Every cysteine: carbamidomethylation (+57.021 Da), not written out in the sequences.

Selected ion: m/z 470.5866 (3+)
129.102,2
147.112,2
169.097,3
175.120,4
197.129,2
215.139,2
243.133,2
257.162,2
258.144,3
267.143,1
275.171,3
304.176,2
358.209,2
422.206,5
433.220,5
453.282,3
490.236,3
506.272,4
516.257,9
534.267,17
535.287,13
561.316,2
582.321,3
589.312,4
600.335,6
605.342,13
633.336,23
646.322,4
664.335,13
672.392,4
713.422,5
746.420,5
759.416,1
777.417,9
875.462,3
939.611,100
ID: RFETVLELM[+15.9949]QK, near certain, 99%
Elemental formula: C62H104N16O19S; Calculated monoisotopic mass: 1408.7384 Da; Mass error: -0.3 ppm; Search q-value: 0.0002; Source protein: Peroxin-19 (LOC113502380, A0A7E5WH76); Protein positions: 248-258; Measured neutral mass: 1408.738 Da
Ion assignments:
m/z 129.102: y1-H2O
m/z 147.112: y1
m/z 215.139: internal LE-CO
m/z 243.133: internal LE
m/z 257.162: y2-H2O
m/z 258.144: y2-NH3
m/z 275.171: y2
m/z 304.176: b2
m/z 358.209: y3-CH4SO
m/z 422.206: y3
m/z 433.220: b3
m/z 506.272: a4
m/z 516.257: b4-H2O
m/z 534.267: b4
m/z 535.287: y4
m/z 600.335: y5-CH4SO
m/z 605.342: a5
m/z 633.336: b5
m/z 646.322: y5-H2O
m/z 664.335: y5
m/z 713.422: y6-CH4SO
m/z 746.420: b6
m/z 759.416: y6-H2O
m/z 777.417: y6
m/z 875.462: b7

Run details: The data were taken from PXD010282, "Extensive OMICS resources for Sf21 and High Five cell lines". Species in the dataset: Spodoptera frugiperda and Trichoplusia ni. Conditions of this sample: strain: High Five; material: cells; extract: tryptic peptides, high pH reversed-phase prefractionated; method: MaxQuant Andromeda peak list, HCD FTMS. The proteins had been digested by trypsin. The peak lists were processed by MaxQuant, which moves fragments of known charge to their 1+ m/z.